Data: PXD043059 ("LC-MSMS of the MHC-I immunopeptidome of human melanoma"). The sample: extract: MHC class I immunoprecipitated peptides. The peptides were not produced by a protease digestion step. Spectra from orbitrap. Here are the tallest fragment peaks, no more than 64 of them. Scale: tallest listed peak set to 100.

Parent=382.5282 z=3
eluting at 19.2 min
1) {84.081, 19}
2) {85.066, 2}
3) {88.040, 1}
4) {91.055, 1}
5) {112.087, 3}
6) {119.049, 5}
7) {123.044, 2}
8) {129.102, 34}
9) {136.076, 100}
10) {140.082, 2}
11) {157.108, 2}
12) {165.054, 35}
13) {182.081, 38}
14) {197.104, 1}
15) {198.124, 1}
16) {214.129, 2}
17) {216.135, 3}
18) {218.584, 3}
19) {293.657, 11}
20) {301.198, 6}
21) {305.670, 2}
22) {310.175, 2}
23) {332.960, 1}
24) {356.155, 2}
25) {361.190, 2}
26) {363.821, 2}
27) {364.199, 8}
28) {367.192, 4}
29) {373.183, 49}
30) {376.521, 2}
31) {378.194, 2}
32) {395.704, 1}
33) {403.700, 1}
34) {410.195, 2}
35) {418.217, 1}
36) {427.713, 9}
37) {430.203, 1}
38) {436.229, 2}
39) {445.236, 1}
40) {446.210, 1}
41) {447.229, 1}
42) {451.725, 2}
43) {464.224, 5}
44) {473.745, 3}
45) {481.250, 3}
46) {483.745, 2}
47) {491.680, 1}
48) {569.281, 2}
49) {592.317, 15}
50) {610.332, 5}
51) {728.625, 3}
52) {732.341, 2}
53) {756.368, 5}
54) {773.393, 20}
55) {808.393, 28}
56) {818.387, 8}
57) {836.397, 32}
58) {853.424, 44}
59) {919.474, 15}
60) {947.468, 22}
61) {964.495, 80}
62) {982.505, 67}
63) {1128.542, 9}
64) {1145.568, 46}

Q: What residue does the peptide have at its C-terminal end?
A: It is tyrosine (Y).

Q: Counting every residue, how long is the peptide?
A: Number of residues: 9.

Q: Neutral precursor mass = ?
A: 1144.563 Da, which is the difference m/z − 1.00728 multiplied by 3.

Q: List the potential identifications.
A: RTDGRYSKY
How sure: 0.99

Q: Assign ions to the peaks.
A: 84.081 [K-NH3 immonium], 88.040 [D immonium], 112.087 [R-NH3 immonium], 136.076 [Y immonium], 182.081 [y1], 198.124 [internal SK-H2O], 214.129 [internal GR], 216.135 [internal SK], 293.657 [b5^2], 310.175 [y2], 356.155 [b3-NH3], 373.183 [b3], 376.521 [parent-H2O^3], 378.194 [y6-H2O^2], 410.195 [b7-NH3^2], 430.203 [b4], 464.224 [internal GRYS], 473.745 [b8-H2O^2], 569.281 [b5-NH3], 732.341 [b6-NH3], 756.368 [y6-NH3], 773.393 [y6], 818.387 [b7-H2O], 836.397 [b7], 947.468 [b8-NH3], 964.495 [b8], 1145.568 [parent]

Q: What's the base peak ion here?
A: The signal at m/z 136.076 corresponds to Y immonium, namely the immonium ion of tyrosine.

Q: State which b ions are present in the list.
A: b3, b4, b5, b7 and b8.

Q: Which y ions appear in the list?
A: y1, y2 and y6.